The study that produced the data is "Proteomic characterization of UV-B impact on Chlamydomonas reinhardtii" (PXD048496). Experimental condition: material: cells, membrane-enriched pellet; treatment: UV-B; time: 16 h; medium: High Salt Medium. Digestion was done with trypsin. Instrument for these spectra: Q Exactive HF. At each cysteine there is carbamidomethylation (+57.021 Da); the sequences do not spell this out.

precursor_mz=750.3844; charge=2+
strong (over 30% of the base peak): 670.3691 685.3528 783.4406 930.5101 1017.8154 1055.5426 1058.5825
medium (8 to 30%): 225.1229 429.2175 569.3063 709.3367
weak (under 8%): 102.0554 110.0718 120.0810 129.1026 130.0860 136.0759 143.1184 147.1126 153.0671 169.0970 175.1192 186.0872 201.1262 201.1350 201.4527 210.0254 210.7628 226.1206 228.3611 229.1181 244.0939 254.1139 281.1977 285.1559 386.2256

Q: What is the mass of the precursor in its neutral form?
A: 1498.754 Da, obtained as 2 × (m/z − 1.00728).

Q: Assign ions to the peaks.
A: y1 +R = 175.12; y5 = 569.31; y6 +T = 670.37; y7 +I = 783.44; y8 +F = 930.51; y9 +Q = 1058.58; b3 +(-17.03)-QAA = 254.11; a3 = 226.12; immonium H = 110.07; immonium F = 120.08

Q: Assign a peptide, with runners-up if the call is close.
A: (-17.03)-QAASTQFITHTVGR
Confidence: 99%

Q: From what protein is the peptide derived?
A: Uncharacterized protein (CHLRE_06g278350v5, A8J1W1), residues 260 to 273.